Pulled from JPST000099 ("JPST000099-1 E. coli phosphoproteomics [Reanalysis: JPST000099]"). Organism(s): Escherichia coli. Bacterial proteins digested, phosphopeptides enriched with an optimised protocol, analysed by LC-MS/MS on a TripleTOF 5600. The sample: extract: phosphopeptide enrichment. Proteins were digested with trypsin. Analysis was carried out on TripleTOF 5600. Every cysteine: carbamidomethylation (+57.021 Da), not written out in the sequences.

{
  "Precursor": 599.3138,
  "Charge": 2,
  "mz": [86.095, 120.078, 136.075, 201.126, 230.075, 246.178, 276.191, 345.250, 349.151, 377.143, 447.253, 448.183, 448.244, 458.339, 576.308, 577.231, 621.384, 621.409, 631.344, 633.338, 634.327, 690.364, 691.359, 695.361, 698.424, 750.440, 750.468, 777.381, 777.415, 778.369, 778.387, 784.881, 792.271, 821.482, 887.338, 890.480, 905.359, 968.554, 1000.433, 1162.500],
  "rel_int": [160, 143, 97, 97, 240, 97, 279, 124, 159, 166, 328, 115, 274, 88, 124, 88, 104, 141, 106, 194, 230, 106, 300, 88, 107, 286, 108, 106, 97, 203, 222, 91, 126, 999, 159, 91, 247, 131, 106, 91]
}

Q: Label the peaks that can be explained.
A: {"246.178": "y_2", "345.250": "y_3", "458.339": "y_4", "621.409": "y_5", "750.440": "y_6", "821.482": "y_7", "968.554": "y_8", "230.075": "b_3", "377.143": "b_4", "448.183": "b_5", "577.231": "b_6", "349.151": "a_4", "86.095": "L/I immonium", "120.078": "F immonium", "136.075": "Y immonium"}

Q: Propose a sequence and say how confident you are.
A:
1) DGGFAEYIVVK: secure

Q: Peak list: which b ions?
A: b3, b4, b5 and b6.

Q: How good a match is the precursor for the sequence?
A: Using the theoretical m/z of 599.3111, one obtains an error of +4.4 ppm.